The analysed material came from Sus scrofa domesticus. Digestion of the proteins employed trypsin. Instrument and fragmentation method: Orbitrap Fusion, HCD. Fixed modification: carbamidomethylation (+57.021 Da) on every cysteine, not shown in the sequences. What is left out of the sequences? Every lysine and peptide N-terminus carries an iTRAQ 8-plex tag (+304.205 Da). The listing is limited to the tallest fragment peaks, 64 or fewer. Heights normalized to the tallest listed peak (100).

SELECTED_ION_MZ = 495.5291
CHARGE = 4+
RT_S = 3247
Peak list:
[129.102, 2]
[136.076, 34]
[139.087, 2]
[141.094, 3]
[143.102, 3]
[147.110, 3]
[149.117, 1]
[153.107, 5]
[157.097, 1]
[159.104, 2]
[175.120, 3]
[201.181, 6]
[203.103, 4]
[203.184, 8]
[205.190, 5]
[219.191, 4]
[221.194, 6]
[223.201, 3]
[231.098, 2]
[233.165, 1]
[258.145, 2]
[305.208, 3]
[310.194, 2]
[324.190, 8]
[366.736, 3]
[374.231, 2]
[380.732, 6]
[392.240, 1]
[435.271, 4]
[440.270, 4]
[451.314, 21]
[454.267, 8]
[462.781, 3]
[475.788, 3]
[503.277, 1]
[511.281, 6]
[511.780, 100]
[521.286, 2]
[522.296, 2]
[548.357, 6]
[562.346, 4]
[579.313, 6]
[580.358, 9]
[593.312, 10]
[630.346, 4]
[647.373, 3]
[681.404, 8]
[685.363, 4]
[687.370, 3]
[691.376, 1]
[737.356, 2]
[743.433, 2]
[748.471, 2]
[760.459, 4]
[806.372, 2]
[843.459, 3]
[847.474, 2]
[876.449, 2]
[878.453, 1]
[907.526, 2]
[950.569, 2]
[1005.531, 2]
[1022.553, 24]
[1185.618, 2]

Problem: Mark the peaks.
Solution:
ion	m/z
y1	451.314
y2	580.358
y3	681.404
b3	647.373
b3^2+	324.190
b4	760.459
b4^2+	380.732
b5	907.526
b5^2+	454.267
b6	1022.553
b6^2+	511.780
b7	1185.618
b7^2+	593.312
y2-H2O	562.346
b3-NH3	630.346
b4-NH3	743.433
b6-NH3	1005.531
b9-H2O^2+	691.376
internal-TE-CO	203.103
internal-TE	231.098
imm. Y	136.076

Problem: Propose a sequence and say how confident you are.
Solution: RGELFDYLTEK
Match confidence: 0.99
Alternative assignments: none in contention

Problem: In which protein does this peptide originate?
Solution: phosphorylase kinase (A0A8D1K2P5), residues 109 to 119 (shared; other genes: 1).

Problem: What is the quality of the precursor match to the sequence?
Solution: Referenced to the computed m/z of 495.5319, the error is -5.7 ppm.

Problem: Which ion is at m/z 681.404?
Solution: What appears at m/z 681.404 is y3, namely the last 3 residues (TEK), charge 1+.